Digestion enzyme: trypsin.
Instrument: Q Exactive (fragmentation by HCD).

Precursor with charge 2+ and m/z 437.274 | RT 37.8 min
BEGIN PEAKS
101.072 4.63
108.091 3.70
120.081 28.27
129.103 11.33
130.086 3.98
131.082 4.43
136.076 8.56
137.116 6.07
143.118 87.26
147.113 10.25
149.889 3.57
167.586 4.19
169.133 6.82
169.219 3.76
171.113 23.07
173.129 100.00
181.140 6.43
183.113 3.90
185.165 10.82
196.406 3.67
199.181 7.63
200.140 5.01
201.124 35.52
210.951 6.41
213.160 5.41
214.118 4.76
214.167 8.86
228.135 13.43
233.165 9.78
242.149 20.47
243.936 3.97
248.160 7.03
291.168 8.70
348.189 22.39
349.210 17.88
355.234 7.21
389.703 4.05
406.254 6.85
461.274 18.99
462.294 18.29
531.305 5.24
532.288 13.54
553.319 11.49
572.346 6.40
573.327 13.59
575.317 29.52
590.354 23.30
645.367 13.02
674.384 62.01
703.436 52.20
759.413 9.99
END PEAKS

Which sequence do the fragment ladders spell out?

The neutral mass of the precursor (m/z 437.274, 2+) is 872.533 Da.

y ions, from the C-terminus, starting at water plus a proton (19.018):
y1 147.113: +128.095 = K
y2 248.160: +101.047 = T
y3 349.210: +101.050 = T
y4 462.294: +113.084 = L/I
y5 590.354: +128.060 = Q
y6 703.436: +113.082 = L/I
Subtract the last y ion from the whole peptide (MH+): 170.10 = a gap that may be A + V, or G + L/I (this step gives no order)

From these steps alone: [170.10 Da]LQLTTK. Leu and Ile weigh the same, so both are written L.

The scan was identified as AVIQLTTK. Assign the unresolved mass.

- AV: calculated 170.106, observed 170.10
Whole peptide: calculated 872.533 Da, measured 872.533.

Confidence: 99%
Peak identities:
147.113: y1
248.160: y2
349.210: y3
462.294: y4
590.354: y5
703.436: y6
171.113: b2
129.103: y1-H2O
130.086: y1-NH3
572.346: y5-H2O
573.327: y5-NH3
143.118: a2
355.234: int IQL
101.072: Imm-Q